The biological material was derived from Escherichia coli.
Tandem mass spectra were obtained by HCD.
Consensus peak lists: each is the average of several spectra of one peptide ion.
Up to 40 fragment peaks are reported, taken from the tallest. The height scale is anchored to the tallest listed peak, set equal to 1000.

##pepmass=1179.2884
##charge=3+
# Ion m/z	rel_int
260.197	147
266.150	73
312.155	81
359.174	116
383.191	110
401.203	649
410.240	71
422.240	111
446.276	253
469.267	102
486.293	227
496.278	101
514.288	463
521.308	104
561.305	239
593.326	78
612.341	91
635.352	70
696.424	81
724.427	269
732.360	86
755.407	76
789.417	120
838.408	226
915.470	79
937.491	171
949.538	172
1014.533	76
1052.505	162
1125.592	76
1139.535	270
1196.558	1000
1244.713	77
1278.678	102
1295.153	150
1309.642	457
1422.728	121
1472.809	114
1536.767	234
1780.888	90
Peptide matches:
- AITDLPLPQPVVNNPSVMINLIGSDVNYDWLK, probability 0.99
Modifications: none; Elemental formula: C161H255N39O48S; Monoisotopic mass: 3534.8432 Da; Bond coverage: 17 of 31; Source protein: N5-carboxyaminoimidazole ribonucleotide synthase (purK, P09029); Protein positions: 265-296; Species: Escherichia coli; Order not shown by the fragments: A1-D4, P6-L7, P8-Q9, P10-V12, P15-V17, M18-I19, D25-V26, N27-Y28, L31-K32
Peaks accounted for:
1196.558: y10
401.203: b4
514.288: b5
1309.642: y11
1139.535: y9
724.427: b7
446.276: y3
561.305: y4
1536.767: y13
486.293: a5
838.408: y6
949.538: b9
1052.505: y8
260.197: y2
1422.728: y12
359.174: internal-MIN
1472.809: b14
422.240: internal-PQPV
383.191: b4-18
521.308: internal-PQPVV
496.278: b5-18
1780.888: y15
696.424: a7
593.326: b6-18
1244.713: b12
410.240: internal-PVVN
635.352: internal-PQPVVN